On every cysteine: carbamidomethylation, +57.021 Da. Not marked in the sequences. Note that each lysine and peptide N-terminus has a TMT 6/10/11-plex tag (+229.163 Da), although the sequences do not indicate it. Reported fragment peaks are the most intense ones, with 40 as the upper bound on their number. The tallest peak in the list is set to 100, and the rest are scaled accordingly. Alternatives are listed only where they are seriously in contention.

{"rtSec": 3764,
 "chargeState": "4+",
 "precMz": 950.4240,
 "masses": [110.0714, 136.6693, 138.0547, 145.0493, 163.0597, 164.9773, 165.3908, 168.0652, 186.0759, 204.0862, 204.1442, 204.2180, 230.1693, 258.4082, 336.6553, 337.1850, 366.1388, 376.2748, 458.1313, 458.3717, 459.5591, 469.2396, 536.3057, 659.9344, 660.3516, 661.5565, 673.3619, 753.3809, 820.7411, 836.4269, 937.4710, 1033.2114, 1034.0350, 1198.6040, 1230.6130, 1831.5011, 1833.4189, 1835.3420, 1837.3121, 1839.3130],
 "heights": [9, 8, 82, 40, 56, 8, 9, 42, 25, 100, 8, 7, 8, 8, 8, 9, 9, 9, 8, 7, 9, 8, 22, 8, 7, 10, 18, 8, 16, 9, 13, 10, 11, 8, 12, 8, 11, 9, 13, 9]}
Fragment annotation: nothing assigned
Peptide matches: none found

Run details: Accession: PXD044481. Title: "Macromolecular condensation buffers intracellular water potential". The sample was taken from Mus musculus. Sample conditions: material: primary lung fibroblasts; tmt channels: control, hypoosmotic, hyperosmotic, low temperature, high temperature (duplicates) mixed in one run. For digestion, trypsin was used. Precursors were fragmented using HCD; instrument: Q Exactive.